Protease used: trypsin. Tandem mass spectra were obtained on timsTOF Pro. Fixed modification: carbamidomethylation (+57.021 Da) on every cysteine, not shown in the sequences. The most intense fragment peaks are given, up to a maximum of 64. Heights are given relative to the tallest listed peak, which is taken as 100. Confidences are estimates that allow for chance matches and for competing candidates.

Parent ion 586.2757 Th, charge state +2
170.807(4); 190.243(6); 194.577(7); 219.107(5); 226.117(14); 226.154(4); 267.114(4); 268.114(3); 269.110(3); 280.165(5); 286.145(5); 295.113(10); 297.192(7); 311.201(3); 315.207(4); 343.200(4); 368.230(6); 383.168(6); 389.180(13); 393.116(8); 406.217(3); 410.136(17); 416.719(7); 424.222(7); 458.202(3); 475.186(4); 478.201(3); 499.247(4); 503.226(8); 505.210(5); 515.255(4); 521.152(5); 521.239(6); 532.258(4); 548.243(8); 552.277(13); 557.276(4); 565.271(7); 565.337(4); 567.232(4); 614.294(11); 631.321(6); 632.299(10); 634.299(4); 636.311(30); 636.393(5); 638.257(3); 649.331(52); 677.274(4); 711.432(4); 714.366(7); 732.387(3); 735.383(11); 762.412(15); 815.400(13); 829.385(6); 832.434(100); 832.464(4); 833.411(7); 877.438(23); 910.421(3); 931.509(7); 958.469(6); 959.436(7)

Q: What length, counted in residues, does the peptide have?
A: 9 residues long.

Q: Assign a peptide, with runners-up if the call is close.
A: YMDLPQYNK
Confidence in the match: secure, 99%
Lower-ranked matches: none close

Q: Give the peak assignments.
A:
267.11 a2
295.11 b2
389.18 internal PQY
410.14 b3
424.22 y3
503.23 internal PQYN
505.21 b4-H2O
552.28 y4
632.30 y5-NH3
649.33 y5
762.41 y6
877.44 y7

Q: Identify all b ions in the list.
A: b2 and b3.